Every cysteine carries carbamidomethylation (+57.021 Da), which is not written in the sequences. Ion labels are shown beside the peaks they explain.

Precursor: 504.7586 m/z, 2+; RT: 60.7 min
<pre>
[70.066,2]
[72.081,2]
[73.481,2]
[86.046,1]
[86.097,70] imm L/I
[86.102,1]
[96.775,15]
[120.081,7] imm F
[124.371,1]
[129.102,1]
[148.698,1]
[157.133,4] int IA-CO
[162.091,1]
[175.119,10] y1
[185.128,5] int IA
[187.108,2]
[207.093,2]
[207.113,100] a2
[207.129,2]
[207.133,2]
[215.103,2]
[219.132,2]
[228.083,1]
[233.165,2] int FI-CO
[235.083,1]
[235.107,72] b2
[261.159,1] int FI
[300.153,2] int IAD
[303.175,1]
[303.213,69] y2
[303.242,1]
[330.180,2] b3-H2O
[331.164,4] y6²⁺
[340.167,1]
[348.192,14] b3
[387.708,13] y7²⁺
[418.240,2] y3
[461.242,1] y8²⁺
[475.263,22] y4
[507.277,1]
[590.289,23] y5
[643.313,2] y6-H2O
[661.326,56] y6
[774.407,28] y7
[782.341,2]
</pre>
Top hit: SFIADGN[Deamidated]KR (confidence 0.99)
Calculated mass: 1007.5036 Da; Mass error: -1.0 ppm; Intensity explained: 91%; Cleavages seen: 8 of 8; Order taken from the database: none

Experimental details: Sample conditions: organism: Synechococcus; treatment: cyanophage infection. Digested with trypsin. Instrument: Q Exactive; fragmentation: HCD.